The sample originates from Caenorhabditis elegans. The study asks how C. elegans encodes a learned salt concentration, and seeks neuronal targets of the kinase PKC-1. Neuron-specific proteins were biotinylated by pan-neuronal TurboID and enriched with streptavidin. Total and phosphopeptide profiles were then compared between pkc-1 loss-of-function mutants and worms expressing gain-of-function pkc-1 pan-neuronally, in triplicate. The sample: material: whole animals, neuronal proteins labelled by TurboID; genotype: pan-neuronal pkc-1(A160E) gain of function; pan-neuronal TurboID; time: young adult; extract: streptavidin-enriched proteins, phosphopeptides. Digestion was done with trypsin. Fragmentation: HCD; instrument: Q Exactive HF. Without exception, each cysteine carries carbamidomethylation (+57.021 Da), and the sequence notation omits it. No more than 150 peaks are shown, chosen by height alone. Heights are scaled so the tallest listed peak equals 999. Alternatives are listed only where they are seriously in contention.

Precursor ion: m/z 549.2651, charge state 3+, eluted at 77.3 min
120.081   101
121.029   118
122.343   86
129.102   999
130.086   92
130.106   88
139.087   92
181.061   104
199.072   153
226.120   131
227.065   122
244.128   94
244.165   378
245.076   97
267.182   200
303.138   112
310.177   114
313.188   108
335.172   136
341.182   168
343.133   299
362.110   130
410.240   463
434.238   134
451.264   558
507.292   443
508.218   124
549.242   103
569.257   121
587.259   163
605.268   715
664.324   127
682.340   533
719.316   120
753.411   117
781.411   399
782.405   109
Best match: EDVDKLVQNPPS[Phospho]PK
How sure: 0.99
PTMs: phosphorylation on S12 | Intensity explained: 63% | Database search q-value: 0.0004 | Source protein: WW domain-containing protein (tcer-1, Q95PX7) | Residues: 382-395 | Measured neutral mass: 1644.773 Da | Stretches of unproven order: E1-D2, V3-Q8, P11-S12, P13-K14
Annotation: {"244.165": "y2", "508.218": "y4", "605.268": "y5", "303.138": "y5²⁺", "719.316": "y6", "245.076": "b2", "129.102": "y1-H2O", "130.086": "y1-NH3", "313.188": "y3-H3PO4", "410.240": "y4-H3PO4", "507.292": "y5-H3PO4", "227.065": "b2-H2O", "569.257": "b5-H2O", "682.340": "b6-H2O", "781.411": "b7-H2O", "244.128": "int DK", "362.110": "int PPS[Phospho]", "130.106": "y1-H2O+i"}